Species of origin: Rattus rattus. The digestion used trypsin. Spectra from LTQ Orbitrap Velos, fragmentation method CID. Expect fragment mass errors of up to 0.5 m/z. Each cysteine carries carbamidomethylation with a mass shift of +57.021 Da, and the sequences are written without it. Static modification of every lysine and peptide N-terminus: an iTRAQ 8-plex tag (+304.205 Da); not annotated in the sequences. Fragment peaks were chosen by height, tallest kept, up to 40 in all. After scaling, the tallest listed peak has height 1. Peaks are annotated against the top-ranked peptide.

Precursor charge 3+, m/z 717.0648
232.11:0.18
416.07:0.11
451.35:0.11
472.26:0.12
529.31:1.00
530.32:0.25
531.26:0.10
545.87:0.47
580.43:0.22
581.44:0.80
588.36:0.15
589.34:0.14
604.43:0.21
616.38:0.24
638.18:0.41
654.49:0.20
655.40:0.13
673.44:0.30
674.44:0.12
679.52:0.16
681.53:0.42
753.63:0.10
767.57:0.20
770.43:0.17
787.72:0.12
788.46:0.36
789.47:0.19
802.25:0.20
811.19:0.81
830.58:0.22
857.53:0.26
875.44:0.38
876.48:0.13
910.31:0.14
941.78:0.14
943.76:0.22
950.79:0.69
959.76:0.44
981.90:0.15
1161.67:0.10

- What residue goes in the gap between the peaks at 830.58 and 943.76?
  Gap of 113.18 observed, consistent with residue mass 113.08 for leucine or isoleucine (L/I).

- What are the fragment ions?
  232.11 = y2, 529.31 = y5, 545.87 = b7(2+), 581.44 = b8(2+), 604.43 = b3, 616.38 = y6, 638.18 = b9(2+), 673.44 = y7, 674.44 = y7 M+1, 681.53 = b10(2+), 767.57 = b12(2+), 770.43 = y8-H2O, 788.46 = y8, 789.47 = y8 M+1, 802.25 = b13-H2O(2+), 811.19 = b13(2+), 830.58 = b5, 875.44 = y9, 876.48 = y9 M+1, 910.31 = b15(2+), 943.76 = b6, 950.79 = b16-H2O(2+), 959.76 = b16(2+), 1161.67 = b8

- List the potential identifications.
  1. DALLLLM(ox)ALSDGSPTVGR: 99%

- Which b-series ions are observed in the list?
  b3, b5, b6, b7, b8, b9, b10, b12, b13, b15 and b16.

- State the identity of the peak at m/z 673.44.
  Peak at m/z 673.44, assigned y7: the last 7 residues (GSPTVGR), charge 1+.

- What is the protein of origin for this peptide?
  FHF complex subunit HOOK-interacting protein 1B (Fhip1b, Q66H54, Rattus norvegicus), residues 232 to 249.